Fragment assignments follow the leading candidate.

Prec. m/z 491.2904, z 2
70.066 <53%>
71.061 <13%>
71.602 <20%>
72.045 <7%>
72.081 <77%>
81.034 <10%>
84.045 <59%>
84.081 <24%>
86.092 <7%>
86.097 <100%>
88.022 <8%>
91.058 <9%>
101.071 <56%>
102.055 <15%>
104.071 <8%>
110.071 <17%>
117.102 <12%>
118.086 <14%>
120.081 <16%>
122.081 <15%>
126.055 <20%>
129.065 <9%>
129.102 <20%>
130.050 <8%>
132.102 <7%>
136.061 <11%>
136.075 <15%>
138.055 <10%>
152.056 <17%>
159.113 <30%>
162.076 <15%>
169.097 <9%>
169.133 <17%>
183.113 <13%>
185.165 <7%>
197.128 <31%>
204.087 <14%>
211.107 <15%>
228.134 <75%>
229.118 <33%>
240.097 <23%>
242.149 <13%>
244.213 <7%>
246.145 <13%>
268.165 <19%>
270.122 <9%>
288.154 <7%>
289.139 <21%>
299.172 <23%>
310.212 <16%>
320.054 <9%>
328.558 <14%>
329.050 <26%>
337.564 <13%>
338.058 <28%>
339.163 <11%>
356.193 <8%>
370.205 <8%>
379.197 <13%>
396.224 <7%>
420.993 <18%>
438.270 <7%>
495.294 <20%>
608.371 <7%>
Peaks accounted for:
* 118.086 = y1 +V
* 246.145 = y2 +Q
* 228.134 = b2 +VQ
* 299.172 = b3 +A
* 396.224 = b4 +P
* 495.294 = b5 +V
* 229.118 = y2-17
* 356.193 = y3-18
* 211.107 = b2-17
* 379.197 = b4-17
* 268.165 = APV internal
* 310.212 = PVI internal
* 438.270 = PVIQ internal
* 70.066 = immonium P
* 72.081 = immonium V
* 84.045 = immonium Q-17
* 86.097 = immonium L/I
* 101.071 = immonium Q
Potential peptides:
  VQAPVIQQV (99%)
Elemental formula: C44H76N12O13; From protein: Transcription initiation factor IIA subunit 1 (GTF2A1, P52655); Measured neutral mass: 980.566 Da; Order not shown by the fragments: V1-Q2, I6-Q7

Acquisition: organism=Homo sapiens. Conditions of this sample: material: kidney tumour tissue; clinical group: renal cell carcinoma; extract: HLA class I immunopeptides (W6/32 immunoprecipitation); fraction: 1. Which protease was used? None; the peptides were measured undigested. What were the spectra measured on? Q Exactive HF.